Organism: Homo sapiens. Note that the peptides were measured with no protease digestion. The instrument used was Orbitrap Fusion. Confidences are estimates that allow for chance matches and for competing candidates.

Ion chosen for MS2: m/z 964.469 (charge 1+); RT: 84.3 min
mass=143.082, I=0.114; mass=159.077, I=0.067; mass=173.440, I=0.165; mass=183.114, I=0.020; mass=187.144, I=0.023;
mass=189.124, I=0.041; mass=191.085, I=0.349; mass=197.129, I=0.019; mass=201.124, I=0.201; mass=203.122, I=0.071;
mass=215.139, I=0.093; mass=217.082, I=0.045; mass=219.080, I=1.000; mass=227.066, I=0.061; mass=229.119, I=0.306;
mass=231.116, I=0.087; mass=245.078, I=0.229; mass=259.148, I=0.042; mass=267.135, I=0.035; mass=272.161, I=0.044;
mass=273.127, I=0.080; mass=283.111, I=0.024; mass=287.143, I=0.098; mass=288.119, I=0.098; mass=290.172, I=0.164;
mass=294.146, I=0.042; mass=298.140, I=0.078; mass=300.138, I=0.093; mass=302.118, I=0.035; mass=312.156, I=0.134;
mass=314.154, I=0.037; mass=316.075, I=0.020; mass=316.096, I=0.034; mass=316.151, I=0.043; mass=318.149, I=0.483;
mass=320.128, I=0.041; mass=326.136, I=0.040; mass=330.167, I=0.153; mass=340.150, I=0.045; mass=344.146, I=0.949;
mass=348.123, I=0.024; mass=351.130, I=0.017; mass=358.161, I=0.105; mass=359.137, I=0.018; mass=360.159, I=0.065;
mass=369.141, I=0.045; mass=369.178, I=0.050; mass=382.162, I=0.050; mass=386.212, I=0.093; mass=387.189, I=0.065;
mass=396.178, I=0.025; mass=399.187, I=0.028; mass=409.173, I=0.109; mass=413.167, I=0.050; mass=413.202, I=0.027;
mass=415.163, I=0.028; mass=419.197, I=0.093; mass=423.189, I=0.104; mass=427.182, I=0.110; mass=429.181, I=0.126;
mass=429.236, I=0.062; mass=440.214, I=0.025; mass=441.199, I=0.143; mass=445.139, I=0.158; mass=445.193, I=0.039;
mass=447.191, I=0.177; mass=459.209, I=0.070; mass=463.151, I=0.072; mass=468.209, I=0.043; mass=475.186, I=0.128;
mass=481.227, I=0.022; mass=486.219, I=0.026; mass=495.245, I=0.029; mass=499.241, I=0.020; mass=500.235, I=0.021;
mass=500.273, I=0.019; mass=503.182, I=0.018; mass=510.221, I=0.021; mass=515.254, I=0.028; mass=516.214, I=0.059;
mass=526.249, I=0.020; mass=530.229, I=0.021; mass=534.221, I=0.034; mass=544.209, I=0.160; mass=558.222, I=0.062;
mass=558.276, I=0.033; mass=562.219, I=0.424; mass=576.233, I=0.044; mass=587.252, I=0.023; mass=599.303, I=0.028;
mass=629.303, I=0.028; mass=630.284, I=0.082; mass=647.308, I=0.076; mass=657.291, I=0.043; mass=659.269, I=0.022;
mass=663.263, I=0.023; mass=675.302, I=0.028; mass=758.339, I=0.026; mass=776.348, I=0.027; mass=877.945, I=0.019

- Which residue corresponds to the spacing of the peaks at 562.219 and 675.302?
  Peak-to-peak difference 113.083; matches leucine or isoleucine (L/I), residue mass 113.084.

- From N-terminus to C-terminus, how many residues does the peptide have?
  It has 9 residues.

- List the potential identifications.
  SMVEDITGL
Estimated confidence: very high

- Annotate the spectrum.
  189.12 y2 | 191.09 a2 | 219.08 b2 | 272.16 y3-H2O | 290.17 y3 | 312.16 int. DIT-H2O | 318.15 b3 | 326.14 int. VED-H2O | 330.17 int. DIT | 340.15 int. EDI-H2O | 344.15 int. VED | 358.16 int. EDI | 360.16 int. MVE | 387.19 int. DITG | 419.20 a4 | 429.18 b4-H2O | 447.19 b4 | 459.21 int. EDIT | 475.19 int. MVED | 500.27 y5-H2O | 534.22 a5 | 544.21 b5-H2O | 562.22 b5 | 647.31 a6 | 657.29 b6-H2O | 675.30 b6 | 758.34 b7-H2O | 776.35 b7